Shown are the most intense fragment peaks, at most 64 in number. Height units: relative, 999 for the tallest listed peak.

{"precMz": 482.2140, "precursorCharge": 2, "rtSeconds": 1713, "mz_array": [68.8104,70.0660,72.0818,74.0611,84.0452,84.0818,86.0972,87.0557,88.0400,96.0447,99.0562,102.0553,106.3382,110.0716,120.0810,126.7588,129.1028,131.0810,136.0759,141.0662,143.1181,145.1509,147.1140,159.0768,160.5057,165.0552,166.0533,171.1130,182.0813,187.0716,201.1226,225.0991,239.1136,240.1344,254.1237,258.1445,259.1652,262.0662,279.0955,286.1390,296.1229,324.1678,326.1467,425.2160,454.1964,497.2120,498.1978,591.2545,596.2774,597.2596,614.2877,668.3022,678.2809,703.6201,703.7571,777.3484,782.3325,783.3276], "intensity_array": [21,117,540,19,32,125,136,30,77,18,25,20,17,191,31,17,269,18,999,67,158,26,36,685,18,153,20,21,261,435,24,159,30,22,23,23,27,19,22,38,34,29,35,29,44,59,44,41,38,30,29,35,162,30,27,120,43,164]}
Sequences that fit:
1. DAVSHTGNY (confidence 0.99)
Molecular formula: C40H58N12O16
Calculated mass: 962.4094 Da
Error: +4.2 ppm
Explained intensity: 71%
Bond coverage: 6 of 8
From protein: Leukocyte surface antigen CD47 (CD47, Q08722)
Protein positions: 104-112
Species: Homo sapiens
Precursor neutral mass: 962.413 Da
Peaks accounted for: 72.0818 imm(V); 74.0611 imm(T); 87.0557 imm(N); 88.0400 a1; 110.0716 imm(H); 136.0759 imm(Y); 143.1181 internal AV-CO; 159.0768 a2; 171.1130 internal AV; 182.0813 y1; 187.0716 b2; 225.0991 internal SH; 239.1136 internal HT; 258.1445 a3; 279.0955 y2-NH3; 286.1390 b3; 296.1229 y2; 324.1678 internal VSH; 326.1467 internal SHT; 425.2160 internal VSHT; 454.1964 y4; 591.2545 y5; 668.3022 b7; 678.2809 y6; 777.3484 y7; 782.3325 b8

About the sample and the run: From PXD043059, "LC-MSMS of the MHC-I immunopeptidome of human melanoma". Source organism: Homo sapiens. The sample: extract: MHC class I immunoprecipitated peptides. Protease digestion: not performed. Measured on orbitrap.